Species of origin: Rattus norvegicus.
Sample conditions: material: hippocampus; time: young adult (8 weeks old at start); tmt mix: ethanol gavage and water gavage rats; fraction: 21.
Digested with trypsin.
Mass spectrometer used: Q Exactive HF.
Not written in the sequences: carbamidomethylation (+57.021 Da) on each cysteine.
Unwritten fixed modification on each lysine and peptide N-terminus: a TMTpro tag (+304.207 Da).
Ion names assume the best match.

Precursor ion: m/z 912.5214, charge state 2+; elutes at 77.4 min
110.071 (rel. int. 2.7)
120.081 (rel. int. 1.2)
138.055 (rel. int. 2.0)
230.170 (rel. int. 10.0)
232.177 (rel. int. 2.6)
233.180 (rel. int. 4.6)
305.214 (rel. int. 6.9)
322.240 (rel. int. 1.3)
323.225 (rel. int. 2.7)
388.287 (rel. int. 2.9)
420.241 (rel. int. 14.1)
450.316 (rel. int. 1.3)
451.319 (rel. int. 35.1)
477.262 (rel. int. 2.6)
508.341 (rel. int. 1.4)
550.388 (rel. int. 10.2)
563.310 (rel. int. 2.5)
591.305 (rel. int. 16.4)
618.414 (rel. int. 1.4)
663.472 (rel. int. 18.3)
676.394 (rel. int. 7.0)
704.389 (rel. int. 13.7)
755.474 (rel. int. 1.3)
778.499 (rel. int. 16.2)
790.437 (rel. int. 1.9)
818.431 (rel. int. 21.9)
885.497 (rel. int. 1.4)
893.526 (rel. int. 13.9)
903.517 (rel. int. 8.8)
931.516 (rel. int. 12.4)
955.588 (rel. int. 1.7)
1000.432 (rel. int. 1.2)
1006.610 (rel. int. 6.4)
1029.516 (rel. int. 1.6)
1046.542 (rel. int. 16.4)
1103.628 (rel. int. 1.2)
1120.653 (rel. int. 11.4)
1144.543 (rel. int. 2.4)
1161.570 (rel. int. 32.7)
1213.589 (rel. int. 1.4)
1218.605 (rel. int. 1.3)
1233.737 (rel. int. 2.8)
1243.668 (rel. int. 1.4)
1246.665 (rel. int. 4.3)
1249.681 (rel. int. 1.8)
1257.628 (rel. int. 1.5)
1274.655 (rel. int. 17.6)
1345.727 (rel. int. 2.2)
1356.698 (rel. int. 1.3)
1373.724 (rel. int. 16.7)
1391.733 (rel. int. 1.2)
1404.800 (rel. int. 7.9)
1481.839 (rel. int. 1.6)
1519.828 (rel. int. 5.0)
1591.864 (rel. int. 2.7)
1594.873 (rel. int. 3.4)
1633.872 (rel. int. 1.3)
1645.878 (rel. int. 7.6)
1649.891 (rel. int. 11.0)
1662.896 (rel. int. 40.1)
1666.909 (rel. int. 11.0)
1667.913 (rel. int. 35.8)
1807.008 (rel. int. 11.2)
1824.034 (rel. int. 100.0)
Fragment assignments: y1 +K at 451.319, y2 +V at 550.388, y3 +L at 663.472, y4 +D at 778.499, y5 +D at 893.526, y6 +I at 1006.610, y7 +N at 1120.653, y8 +I at 1233.737, y10 +GN at 1404.800, b1 +D at 420.241, b2 +G at 477.262, b3 +N at 591.305, b4 +I at 704.389, b5 +N at 818.431, b6 +I at 931.516, b7 +D at 1046.542, b8 +D at 1161.570, b9 +L at 1274.655, b10 +V at 1373.724, y7-NH3 at 1103.628, b7-NH3 at 1029.516, b8-NH3 at 1144.543, b9-NH3 at 1257.628, b10-NH3 at 1356.698, a3 at 563.310, a4 at 676.394, a5 at 790.437, a9 at 1246.665, a10 at 1345.727, precursor-H2O++ at 903.517, precursor at 1824.034, intact tag at 305.214
Match: DGNINIDDLVK
P(correct): 99%
Calculated monoisotopic mass: 1823.0286 Da | Cleavages seen: 10 of 10 | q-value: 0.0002 | From protein: Mitochondrial proton/calcium exchanger protein (Letm1, Q5XIN6) | Precursor neutral mass: 1823.028 Da | Stretches of unproven order: none